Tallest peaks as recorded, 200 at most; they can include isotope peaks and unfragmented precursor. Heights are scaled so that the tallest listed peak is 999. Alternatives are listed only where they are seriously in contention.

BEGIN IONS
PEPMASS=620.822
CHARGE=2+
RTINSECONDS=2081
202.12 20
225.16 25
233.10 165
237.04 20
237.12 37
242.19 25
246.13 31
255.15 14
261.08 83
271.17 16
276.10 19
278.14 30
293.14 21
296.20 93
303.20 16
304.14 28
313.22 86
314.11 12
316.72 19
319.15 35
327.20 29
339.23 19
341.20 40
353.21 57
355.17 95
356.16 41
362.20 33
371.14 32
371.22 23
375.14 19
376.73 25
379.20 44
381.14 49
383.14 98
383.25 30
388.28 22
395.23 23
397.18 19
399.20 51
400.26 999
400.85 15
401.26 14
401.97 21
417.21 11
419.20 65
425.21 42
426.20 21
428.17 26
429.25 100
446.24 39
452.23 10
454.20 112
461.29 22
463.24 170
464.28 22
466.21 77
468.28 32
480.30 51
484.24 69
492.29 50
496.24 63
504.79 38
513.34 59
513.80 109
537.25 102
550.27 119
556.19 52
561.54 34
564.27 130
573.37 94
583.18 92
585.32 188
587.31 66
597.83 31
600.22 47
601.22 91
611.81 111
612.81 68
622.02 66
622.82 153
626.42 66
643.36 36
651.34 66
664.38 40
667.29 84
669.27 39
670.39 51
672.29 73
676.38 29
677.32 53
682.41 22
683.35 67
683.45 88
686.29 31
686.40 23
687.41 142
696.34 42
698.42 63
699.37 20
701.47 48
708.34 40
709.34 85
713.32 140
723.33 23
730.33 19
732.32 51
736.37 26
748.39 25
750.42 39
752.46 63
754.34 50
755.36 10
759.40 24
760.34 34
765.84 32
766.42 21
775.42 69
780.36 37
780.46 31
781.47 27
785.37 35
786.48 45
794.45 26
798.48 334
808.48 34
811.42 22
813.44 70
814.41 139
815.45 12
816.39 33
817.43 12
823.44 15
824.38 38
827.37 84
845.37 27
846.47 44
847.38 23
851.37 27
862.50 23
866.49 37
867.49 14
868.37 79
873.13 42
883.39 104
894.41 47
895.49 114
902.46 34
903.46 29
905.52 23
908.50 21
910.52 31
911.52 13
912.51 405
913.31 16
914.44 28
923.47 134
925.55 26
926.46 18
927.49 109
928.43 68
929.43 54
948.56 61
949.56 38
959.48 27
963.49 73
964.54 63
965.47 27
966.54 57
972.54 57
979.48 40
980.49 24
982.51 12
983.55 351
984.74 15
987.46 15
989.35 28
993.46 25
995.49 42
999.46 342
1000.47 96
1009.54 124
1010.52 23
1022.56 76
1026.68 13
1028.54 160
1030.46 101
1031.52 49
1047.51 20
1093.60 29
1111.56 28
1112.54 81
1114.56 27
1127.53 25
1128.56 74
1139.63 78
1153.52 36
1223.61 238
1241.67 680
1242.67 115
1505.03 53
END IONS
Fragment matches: 466.21 y4, 537.25 y5 +A, 928.43 y8 +DYI, 999.46 y9 +A, 1112.54 y10 +L, 242.19 b2 +KL, 313.22 b3 +A, 775.42 b7, 963.49 b9 +MG, 225.16 b2-NH3, 296.20 b3-NH3, 686.40 b6-H2O, 611.81 p-H2O++, 929.43 y8 13C, 1000.47 y9 13C
Likeliest peptide: KLADYIAMGMK
How sure: good
Other possibilities: none
Modified residues: none
Elemental formula: C55H93N13O15S2
Monoisotopic mass: 1239.6356 Da
Intensity explained: 10%
Bond coverage: 6 of 10
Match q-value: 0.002
Neutral mass: 1239.629 Da
Stretches of unproven order: D4-I6, M8-G9, M10-K11
Looks chimeric with: VLTNDLGVNPAK (2+, m/z 620.85): 698.42 y7, 813.44 y8, 927.49 y9, 1028.54 y10

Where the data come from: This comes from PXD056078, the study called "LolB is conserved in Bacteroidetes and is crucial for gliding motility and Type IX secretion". Source organism: Flavobacterium johnsoniae. The peptides result from digestion with trypsin. Recorded on timsTOF Pro.